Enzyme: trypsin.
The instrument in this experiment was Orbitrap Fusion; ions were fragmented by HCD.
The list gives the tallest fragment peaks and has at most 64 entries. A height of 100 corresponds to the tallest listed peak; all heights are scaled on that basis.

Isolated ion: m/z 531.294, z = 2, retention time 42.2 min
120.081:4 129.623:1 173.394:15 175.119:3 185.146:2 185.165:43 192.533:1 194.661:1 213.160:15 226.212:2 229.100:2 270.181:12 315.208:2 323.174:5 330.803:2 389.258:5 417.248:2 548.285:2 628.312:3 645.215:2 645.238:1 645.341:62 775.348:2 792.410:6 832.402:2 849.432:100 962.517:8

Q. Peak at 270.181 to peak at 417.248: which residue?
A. With a residue mass of 147.068, phenylalanine (F) matches the gap of 147.067.

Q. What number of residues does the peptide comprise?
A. Its length is 9 residues.

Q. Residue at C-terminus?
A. Arginine, i.e. R.

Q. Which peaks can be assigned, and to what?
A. 175.119 -> y1 +R, 548.285 -> y4 +MLE, 323.174 -> y5 2+ +P, 792.410 -> y6 +F, 849.432 -> y7 +G, 962.517 -> y8 +I, 213.160 -> b2 +VI, 270.181 -> b3 +G, 417.248 -> b4 +F, 645.341 -> b6 +PM, 628.312 -> y5-NH3, 832.402 -> y7-NH3, 185.165 -> a2, 389.258 -> a4, 229.100 -> internal-PM, 120.081 -> immonium F

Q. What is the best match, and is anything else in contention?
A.
1) VIGFPMLER [confident, 99%]

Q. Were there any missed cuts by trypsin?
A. It has none.

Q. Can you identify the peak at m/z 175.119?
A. The peak at m/z 175.119 is the ion y1, which here means the last residue (R), charge 1+.

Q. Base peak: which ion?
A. The peak at m/z 849.432 belongs to y7, i.e. the last 7 residues (GFPMLER), charge 1+.